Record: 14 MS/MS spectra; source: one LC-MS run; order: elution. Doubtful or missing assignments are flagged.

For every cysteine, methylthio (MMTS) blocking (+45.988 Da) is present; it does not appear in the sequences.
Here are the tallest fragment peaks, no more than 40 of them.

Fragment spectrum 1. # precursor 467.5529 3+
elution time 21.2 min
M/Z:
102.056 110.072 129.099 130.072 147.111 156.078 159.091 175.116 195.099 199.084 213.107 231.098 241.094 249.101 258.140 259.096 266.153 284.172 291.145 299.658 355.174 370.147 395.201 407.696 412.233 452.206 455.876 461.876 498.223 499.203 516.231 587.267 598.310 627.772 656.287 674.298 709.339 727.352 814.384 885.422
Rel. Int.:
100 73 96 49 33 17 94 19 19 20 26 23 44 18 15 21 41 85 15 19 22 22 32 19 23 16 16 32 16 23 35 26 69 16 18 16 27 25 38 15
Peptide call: KEEEASEWQHK
How sure: firm
Formula: C60H89N17O22
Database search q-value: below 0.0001
Order not shown by the fragments: K1-E4
Annotated peaks:
102.056,imm E
110.072,imm H
147.111,y1
159.091,imm W
284.172,y2
291.145,y4-17^2
299.658,y4^2
355.174,y5-18^2
395.201,y3-17
407.696,y6^2
412.233,y3
452.206,int(WQH)
461.876,precursor-17^3
498.223,b4-18
499.203,b4-17
516.231,b4
587.267,b5
598.310,y4
627.772,b10^2
656.287,b6-18
674.298,b6
709.339,y5-18
727.352,y5
814.384,y6
885.422,y7

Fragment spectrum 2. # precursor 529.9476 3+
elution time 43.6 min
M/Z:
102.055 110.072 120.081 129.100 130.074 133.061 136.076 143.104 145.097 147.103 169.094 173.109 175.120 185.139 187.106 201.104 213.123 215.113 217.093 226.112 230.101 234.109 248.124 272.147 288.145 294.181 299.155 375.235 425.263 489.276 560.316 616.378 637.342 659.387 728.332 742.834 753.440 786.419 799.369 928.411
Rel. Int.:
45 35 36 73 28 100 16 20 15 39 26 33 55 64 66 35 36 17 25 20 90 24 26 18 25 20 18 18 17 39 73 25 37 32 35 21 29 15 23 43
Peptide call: STGEHLVVQPDHIR
How sure: tentative
Annotated peaks:
102.055,imm E
110.072,imm H
175.120,y1
425.263,y3
637.342,y5

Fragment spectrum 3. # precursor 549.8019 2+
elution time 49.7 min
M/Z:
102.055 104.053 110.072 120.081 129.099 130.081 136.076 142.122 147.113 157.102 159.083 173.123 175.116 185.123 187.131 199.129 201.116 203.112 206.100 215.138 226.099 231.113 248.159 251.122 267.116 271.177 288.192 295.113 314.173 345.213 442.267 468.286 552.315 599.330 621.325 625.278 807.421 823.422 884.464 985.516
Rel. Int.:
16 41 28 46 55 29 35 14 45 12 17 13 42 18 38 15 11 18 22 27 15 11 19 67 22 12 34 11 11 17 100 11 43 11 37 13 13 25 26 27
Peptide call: ITGEVMHALK
How sure: firm
Formula: C48H83N13O14S
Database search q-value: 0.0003
Order not shown by the fragments: G3-V5, H7-L9
Annotated peaks:
102.055,imm E
104.053,imm M
110.072,imm H
147.113,y1
215.138,b2
468.286,y4
599.330,y5
884.464,y8
985.516,y9

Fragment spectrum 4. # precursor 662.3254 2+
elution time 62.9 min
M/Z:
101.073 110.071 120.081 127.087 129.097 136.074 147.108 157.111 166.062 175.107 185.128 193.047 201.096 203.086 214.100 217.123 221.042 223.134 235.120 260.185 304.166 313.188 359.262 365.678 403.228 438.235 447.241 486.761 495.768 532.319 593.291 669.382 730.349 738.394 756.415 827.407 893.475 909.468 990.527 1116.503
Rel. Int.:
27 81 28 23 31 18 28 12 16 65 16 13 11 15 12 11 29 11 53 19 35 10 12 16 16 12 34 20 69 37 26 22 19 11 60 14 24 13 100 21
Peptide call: CAIPHSHPFLR
How sure: firm
Formula: C59H90N18O13S2
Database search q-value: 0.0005
Order not shown by the fragments: C1-A2, P8-R11
Annotated peaks:
110.071,imm H
120.081,imm F
185.128,int(AI)
193.047,a2
221.042,b2
235.120,int(PH)
438.235,y7-18^2
447.241,y7^2
486.761,y8-18^2
495.768,y8^2
532.319,y4
669.382,y5
756.415,y6
893.475,y7
990.527,y8

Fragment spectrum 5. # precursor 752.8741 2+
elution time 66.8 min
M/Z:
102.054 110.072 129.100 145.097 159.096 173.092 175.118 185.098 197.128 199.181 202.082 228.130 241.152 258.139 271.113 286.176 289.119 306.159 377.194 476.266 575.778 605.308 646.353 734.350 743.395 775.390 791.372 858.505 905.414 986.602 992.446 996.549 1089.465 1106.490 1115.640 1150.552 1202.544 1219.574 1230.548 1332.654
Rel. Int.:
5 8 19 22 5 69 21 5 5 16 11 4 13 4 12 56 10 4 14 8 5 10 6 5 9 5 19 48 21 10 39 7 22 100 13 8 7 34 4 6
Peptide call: TALINSNGEEVAMR
How sure: firm
Formula: C61H105N19O23S
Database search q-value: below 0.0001
Order not shown by the fragments: T1-A2
Annotated peaks:
102.054,imm E
145.097,a2
173.092,b2
175.118,y1
202.082,int(NS)
286.176,b3
306.159,y2
377.194,y3
476.266,y4
605.308,y5
734.350,y6
791.372,y7
905.414,y8
992.446,y9
1089.465,y10-17
1106.490,y10
1202.544,y11-17
1219.574,y11
1332.654,y12

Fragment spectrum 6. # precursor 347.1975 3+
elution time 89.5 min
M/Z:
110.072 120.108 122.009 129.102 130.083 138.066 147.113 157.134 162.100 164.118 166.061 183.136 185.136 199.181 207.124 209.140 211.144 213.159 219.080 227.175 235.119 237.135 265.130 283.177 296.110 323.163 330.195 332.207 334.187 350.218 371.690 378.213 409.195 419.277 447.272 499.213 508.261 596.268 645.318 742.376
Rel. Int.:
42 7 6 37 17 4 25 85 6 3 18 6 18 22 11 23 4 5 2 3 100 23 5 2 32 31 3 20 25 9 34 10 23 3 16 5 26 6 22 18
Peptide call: ALLPHVLCK
How sure: firm
Formula: C47H82N12O10S2
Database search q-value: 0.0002
Order not shown by the fragments: A1-L3
Annotated peaks:
110.072,imm H
129.102,y1-18
147.113,y1
157.134,a2
199.181,int(LL-28)
207.124,int(PH-28)
209.140,int(HV-28)
211.144,int(LP)
213.159,int(VL)
227.175,int(LL)
235.119,int(PH)
237.135,int(HV)
296.110,y2
323.163,y5^2
334.187,int(PHV)
350.218,int(HVL)
371.690,y6^2
409.195,y3
447.272,int(LPHV)
499.213,int(HVLC)
508.261,y4
596.268,int(PHVLC)
645.318,y5
742.376,y6

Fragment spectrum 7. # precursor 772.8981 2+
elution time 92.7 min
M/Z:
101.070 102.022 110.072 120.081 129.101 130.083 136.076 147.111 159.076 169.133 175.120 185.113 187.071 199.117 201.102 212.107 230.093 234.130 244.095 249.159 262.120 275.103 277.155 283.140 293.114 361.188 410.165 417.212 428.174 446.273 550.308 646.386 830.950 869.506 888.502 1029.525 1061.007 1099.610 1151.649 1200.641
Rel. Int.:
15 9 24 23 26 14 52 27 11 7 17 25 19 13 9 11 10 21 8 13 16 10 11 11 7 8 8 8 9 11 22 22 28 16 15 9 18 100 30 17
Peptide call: GEGTTPNLESITIGR
How sure: firm
Formula: C64H109N19O25
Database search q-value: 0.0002
Order not shown by the fragments: G1-E2, P6-N7, L8-E9, S10-I11, T12-G14
Annotated peaks:
159.076,a2
175.120,y1
187.071,b2
244.095,b3
428.174,b5-18
446.273,y4
550.308,y10^2
646.386,y6
888.502,y8
1099.610,y10
1200.641,y11

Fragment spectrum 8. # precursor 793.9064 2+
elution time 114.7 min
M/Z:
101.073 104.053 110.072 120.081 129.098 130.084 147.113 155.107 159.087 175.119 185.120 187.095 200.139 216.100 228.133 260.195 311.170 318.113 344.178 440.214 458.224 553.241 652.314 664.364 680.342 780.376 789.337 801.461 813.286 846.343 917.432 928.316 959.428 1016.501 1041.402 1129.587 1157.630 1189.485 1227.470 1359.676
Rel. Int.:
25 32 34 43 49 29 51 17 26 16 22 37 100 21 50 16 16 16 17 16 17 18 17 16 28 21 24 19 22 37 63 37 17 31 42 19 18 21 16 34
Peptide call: NITELVHQVSMGMK
How sure: firm
Formula: C67H115N19O21S2
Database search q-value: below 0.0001
Order not shown by the fragments: N1-I2, T3-E4, V9-M13
Annotated peaks:
104.053,imm M
110.072,imm H
130.084,y1-17
147.113,y1
200.139,a2
228.133,b2
311.170,b3-18
440.214,b4-18
458.224,b4
652.314,y6
680.342,y12^2
780.376,y7
917.432,y8
1016.501,y9
1129.587,y10
1359.676,y12

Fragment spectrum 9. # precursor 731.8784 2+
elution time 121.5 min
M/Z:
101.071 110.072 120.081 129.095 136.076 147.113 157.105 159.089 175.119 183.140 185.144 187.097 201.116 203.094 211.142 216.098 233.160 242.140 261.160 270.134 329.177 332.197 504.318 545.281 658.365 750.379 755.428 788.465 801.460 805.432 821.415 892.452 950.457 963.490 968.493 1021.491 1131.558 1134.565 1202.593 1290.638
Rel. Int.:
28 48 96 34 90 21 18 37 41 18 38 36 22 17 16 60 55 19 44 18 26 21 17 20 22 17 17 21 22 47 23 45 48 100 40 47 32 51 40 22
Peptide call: SGALLACGIVNSGVR
How sure: good
Formula: C60H107N19O19S2
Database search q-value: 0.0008
Order not shown by the fragments: S1-A3, G8-V14
Annotated peaks:
175.119,y1
216.098,b3
329.177,b4
801.460,y8
950.457,y9
1021.491,y10
1134.565,y11
Further peaks fit a co-eluting peptide: FLAYYFIANQGR, 2+, precursor 731.88. Ions: b2 261.160, b3 332.197, y5 545.281, y6 658.365, y7 805.432, y8 968.493, y9 1131.558, y10 1202.593

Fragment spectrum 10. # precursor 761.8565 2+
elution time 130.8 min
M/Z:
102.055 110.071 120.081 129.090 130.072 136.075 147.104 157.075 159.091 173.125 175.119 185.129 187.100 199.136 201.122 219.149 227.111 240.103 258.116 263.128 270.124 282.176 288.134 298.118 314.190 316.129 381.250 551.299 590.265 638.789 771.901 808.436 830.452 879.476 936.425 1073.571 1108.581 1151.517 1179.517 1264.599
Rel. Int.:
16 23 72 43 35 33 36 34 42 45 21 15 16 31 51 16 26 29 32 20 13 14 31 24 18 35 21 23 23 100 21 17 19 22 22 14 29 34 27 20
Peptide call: VFPPEIVEQMGCK
How sure: tentative
Annotated peaks:
102.055,imm E
120.081,imm F
219.149,a2
590.265,y10^2
638.789,y11^2
1179.517,y10

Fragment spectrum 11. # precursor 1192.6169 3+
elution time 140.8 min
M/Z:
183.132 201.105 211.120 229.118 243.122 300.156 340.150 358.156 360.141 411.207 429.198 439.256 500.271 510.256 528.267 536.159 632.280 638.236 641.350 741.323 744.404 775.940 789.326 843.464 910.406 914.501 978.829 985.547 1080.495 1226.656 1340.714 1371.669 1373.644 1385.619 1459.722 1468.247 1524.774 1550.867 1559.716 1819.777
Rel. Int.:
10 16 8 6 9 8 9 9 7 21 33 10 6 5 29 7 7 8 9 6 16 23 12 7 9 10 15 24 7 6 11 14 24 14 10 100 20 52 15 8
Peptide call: EVEAVIPPHCIFASNTSALPINQIAAVSQRPEK
How sure: good
Formula: C157H255N43O48S2
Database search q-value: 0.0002
Order not shown by the fragments: E1-V2, P7-L19, P20-I21, N22-I24, S28-K33
Annotated peaks:
229.118,b2
300.156,int(VEA)
340.150,b3-18
358.156,b3
429.198,b4
500.271,a5
510.256,b5-18
528.267,b5
641.350,b6
741.323,int(PPHCIF)
744.404,y6
775.940,y14^2
843.464,y7
914.501,y8
985.547,y9
1340.714,y12
1459.722,y27-17^2
1468.247,y27^2
1524.774,y28^2
1550.867,y14

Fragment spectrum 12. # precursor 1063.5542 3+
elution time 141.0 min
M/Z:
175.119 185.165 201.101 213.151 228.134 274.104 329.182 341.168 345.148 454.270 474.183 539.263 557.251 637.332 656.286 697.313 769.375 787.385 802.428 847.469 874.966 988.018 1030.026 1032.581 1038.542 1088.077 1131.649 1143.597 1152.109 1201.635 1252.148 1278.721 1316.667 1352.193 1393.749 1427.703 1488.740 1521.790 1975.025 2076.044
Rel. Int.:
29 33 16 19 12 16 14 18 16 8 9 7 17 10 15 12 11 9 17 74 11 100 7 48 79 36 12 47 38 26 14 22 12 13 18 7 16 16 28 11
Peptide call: IVSGEAETVQVTPENLQDFVGKPIFTVDR
How sure: firm
Formula: C142H226N36O47
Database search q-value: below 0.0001
Order not shown by the fragments: I1-V2, S3-E5, P13-E14, N15-L16, G21-K22, P23-I24, F25-D28
Annotated peaks:
175.119,y1
185.165,a2
228.134,int(VQ)
274.104,int(SGE)
329.182,int(TVQ)
637.332,y5
697.313,int(PENLQD)
769.375,b8-18
787.385,b8
847.469,y7
874.966,y15^2
988.018,y17^2
1030.026,y18-17^2
1032.581,y9
1038.542,y18^2
1088.077,y19^2
1131.649,y10
1143.597,y20-17^2
1152.109,y20^2
1201.635,y21^2
1252.148,y22^2
1278.721,y11
1316.667,y23^2
1352.193,y24^2
1393.749,y12
1488.740,y27^2
1521.790,y13
1975.025,y17
2076.044,y18

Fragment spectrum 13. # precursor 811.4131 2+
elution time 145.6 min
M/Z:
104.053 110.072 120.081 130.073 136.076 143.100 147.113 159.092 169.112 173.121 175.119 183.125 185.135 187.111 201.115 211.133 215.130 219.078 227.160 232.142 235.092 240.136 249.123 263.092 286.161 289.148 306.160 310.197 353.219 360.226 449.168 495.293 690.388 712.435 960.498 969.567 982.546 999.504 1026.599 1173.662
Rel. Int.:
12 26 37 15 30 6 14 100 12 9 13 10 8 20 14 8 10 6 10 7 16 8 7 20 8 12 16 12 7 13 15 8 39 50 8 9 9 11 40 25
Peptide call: MMWFGGSIPAAIAAAK
How sure: good
Formula: C75H116N18O18S2
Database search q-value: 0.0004
Order not shown by the fragments: G6-I8, P9-I12
Annotated peaks:
104.053,imm M
120.081,imm F
147.113,y1
159.092,imm W
235.092,a2
240.136,int(PAA)
263.092,b2
353.219,int(IPAA)
360.226,y4
449.168,b3
495.293,int(PAAIAA)
712.435,y8
969.567,y11
1026.599,y12
1173.662,y13

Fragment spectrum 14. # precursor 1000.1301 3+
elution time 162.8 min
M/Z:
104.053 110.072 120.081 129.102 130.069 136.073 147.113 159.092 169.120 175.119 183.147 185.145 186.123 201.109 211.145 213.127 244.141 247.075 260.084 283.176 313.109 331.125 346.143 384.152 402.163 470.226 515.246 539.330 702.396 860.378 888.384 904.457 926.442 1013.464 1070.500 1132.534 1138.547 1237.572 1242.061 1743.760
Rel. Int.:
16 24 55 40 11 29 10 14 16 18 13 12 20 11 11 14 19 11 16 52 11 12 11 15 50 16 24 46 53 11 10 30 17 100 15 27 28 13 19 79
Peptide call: SGDAAIVDMIPGKPMCVESFSDYPPLGR
How sure: good
Formula: C130H204N32O41S4
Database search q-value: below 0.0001
Order not shown by the fragments: S1-D3, V7-M9, G12-K13, P14-E18, S19-F20, S21-D22, P24-G27
Annotated peaks:
104.053,imm M
120.081,imm F
136.073,imm Y
175.119,y1
183.147,int(IP-28)
186.123,int(GK)
211.145,int(IP)
213.127,y4-17^2
247.075,int(DM)
260.084,b3
283.176,int(PGK)
313.109,b4-18
331.125,b4
346.143,int(VDM)
384.152,b5-18
402.163,b5
515.246,b6
539.330,y5
702.396,y6
860.378,b9
904.457,y8
1013.464,y18^2
1070.500,b11
1138.547,y10
1743.760,y15

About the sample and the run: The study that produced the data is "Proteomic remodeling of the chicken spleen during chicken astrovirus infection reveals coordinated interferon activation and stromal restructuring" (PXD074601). The origin of the sample is Gallus gallus. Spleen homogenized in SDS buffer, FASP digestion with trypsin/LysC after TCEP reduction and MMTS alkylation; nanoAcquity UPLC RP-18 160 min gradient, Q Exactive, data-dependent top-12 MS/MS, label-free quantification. Experimental condition: strain: specific-pathogen-free White Leghorn; material: spleen; time: 4 days post-infection. enzyme=trypsin. The instrument used was Q Exactive.